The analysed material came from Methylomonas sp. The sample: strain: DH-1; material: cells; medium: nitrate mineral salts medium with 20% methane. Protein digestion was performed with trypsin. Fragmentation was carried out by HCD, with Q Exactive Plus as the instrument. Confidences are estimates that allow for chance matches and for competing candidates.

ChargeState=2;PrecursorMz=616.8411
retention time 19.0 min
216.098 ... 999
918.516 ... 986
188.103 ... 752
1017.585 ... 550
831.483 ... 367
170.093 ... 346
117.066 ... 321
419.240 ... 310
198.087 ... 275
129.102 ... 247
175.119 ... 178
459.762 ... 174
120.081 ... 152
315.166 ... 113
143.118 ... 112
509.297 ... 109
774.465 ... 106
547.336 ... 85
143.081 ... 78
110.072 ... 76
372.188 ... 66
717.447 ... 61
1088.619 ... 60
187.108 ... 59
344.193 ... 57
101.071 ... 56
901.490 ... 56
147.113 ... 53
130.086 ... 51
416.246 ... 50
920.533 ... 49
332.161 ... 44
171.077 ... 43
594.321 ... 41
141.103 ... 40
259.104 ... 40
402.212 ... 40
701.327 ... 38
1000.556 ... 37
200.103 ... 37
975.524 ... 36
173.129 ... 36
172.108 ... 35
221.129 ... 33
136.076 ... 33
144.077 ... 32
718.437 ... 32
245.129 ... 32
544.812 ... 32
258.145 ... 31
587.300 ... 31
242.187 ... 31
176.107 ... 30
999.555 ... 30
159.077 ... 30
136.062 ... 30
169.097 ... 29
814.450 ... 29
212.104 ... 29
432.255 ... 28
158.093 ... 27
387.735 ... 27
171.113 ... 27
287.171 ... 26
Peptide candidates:
#1 [+57.0215]-SAVSGGGLKPFR, probability 75%
Measured neutral mass: 1231.668 Da
Interpreted peaks: 216.098 -> b(2) | 918.516 -> y(9) | 188.103 -> a(2) | 1017.585 -> y(10) | 831.483 -> y(8) | 117.066 -> a(1) | 419.240 -> y(3) | 198.087 -> b(2)-H2O | 175.119 -> y(1) | 459.762 -> y(9) 2+ | 120.081 -> F immonium | 315.166 -> b(3) | 143.118 -> internal AV-CO | 509.297 -> y(10) 2+ | 774.465 -> y(7) | 547.336 -> y(4) | 717.447 -> y(6) | 1088.619 -> y(11) | 187.108 -> internal VS | 901.490 -> y(9)-NH3 | 416.246 -> y(8) 2+ | 259.104 -> internal SGGG | 402.212 -> y(3)-NH3 | 1000.556 -> y(10)-NH3 | 245.129 -> internal PF | 544.812 -> y(11) 2+ | 258.145 -> internal AVS | 242.187 -> internal LK | 169.097 -> internal VS-H2O | 814.450 -> b(9) | 158.093 -> y(1)-NH3 | 387.735 -> y(7) 2+ | 171.113 -> internal AV | 287.171 -> a(3)